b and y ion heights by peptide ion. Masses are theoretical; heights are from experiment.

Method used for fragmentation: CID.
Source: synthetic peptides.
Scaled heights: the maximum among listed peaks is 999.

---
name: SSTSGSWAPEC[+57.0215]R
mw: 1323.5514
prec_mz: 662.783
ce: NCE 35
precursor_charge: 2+
x: [276.12, 335.15, 363.15, 409.68, 420.17, 453.20, 464.19, 481.71, 507.20, 525.23, 561.24, 575.75, 619.27, 632.28, 693.28, 764.32, 818.36, 861.37, 905.39, 962.41, 990.42, 1049.45, 1150.45, 1150.49, 1237.53]
abundance: [4, 34, 7, 2, 11, 24, 14, 3, 26, 19, 999, 126, 6, 496, 86, 246, 212, 5, 85, 91, 17, 52, 21, 21, 1]
annotation: ["b3", "y2", "b4", "y6^2", "b5", "y7^2", "y3", "y8^2", "b6", "y9^2", "y4", "y10^2", "y11^2", "y5", "b7", "b8", "y6", "b9", "y7", "y8", "b10", "y9", "b11", "y10", "y11"]

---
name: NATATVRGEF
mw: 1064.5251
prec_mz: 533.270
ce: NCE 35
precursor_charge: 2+
x: [166.09, 186.09, 287.14, 295.13, 304.16, 352.15, 354.69, 358.17, 386.21, 390.21, 440.73, 450.73, 459.22, 476.25, 508.25, 558.29, 607.32, 708.37, 714.39, 771.41, 779.40, 880.45, 900.45, 951.49]
abundance: [113, 301, 198, 14, 4, 91, 6, 103, 8, 15, 210, 530, 118, 81, 229, 41, 299, 762, 286, 27, 999, 969, 381, 9]
annotation: ["y1", "b2", "b3", "y2", "y5^2", "y3", "y6^2", "b4", "b8^2", "y7^2", "y8^2", "b9^2", "b5", "y9^2", "y4", "b6", "y5", "y6", "b7", "b8", "y7", "y8", "b9", "y9"]

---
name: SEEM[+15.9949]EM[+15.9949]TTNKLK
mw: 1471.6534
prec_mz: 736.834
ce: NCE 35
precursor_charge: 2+
x: [217.08, 260.20, 346.12, 388.29, 490.76, 493.16, 502.33, 564.28, 603.38, 607.24, 622.20, 628.80, 663.78, 693.32, 769.24, 851.47, 870.29, 971.33, 980.51, 1085.38, 1127.54, 1213.47, 1256.59, 1326.56]
abundance: [23, 112, 158, 128, 25, 122, 214, 613, 239, 67, 173, 999, 168, 103, 148, 380, 62, 36, 266, 81, 75, 137, 45, 390]
annotation: ["b2", "y2", "b3", "y3", "y8^2", "b4", "y4", "y9^2", "y5", "b10^2", "b5", "y10^2", "b11^2", "y11^2", "b6", "y7", "b7", "b8", "y8", "b9", "y9", "b10", "y10", "b11"]

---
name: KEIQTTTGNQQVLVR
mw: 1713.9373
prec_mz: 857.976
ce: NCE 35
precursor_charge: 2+
x: [258.14, 274.19, 371.23, 387.27, 428.75, 430.23, 457.26, 486.34, 487.25, 499.29, 551.28, 558.31, 600.34, 608.84, 614.40, 615.31, 672.87, 701.38, 721.39, 729.41, 742.46, 770.92, 793.93, 802.43, 859.45, 913.52, 973.49, 1014.57, 1101.55, 1115.62, 1216.66, 1229.61, 1328.68, 1344.72, 1441.76, 1457.81, 1540.83, 1586.85]
abundance: [30, 46, 118, 250, 1, 3, 4, 126, 26, 58, 9, 2, 64, 11, 188, 45, 15, 82, 13, 37, 174, 6, 26, 130, 2, 776, 67, 864, 72, 877, 999, 64, 208, 429, 76, 242, 181, 104]
annotation: ["b2", "y2", "b3", "y3", "y7^2", "b8^2", "y8^2", "y4", "b9^2", "b4", "b10^2", "y10^2", "b5", "y11^2", "y5", "b11^2", "y12^2", "b6", "b13^2", "y13^2", "y6", "b14^2", "y14^2", "b7", "b8", "y8", "b9", "y9", "b10", "y10", "y11", "b11", "b12", "y12", "b13", "y13", "b14", "y14"]

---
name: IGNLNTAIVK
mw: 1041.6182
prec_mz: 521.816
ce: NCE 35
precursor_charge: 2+
x: [147.11, 171.11, 246.18, 266.18, 285.16, 323.20, 359.27, 379.74, 398.24, 430.30, 436.76, 465.27, 531.35, 613.33, 645.39, 684.37, 758.48, 797.45, 872.52, 896.52, 929.54]
abundance: [12, 88, 239, 1, 323, 3, 129, 12, 193, 134, 310, 28, 223, 20, 999, 30, 339, 87, 365, 113, 455]
annotation: ["y1", "b2", "y2", "y5^2", "b3", "y6^2", "y3", "y7^2", "b4", "y4", "y8^2", "y9^2", "y5", "b6", "y6", "b7", "y7", "b8", "y8", "b9", "y9"]

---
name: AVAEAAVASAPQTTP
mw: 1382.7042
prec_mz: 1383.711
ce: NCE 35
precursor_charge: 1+
x: [442.23, 513.27, 543.28, 612.34, 614.31, 683.37, 701.35, 770.40, 772.38, 841.44, 871.45, 938.49, 942.49, 1013.53, 1066.55, 1142.57, 1167.60, 1213.61, 1268.65]
abundance: [21, 38, 95, 54, 55, 182, 22, 102, 70, 360, 16, 47, 24, 5, 25, 13, 172, 11, 999]
annotation: ["b5", "b6", "y5", "b7", "y6", "b8", "y7", "b9", "y8", "b10", "y9", "b11", "y10", "y11", "b12", "y12", "b13", "y13", "b14"]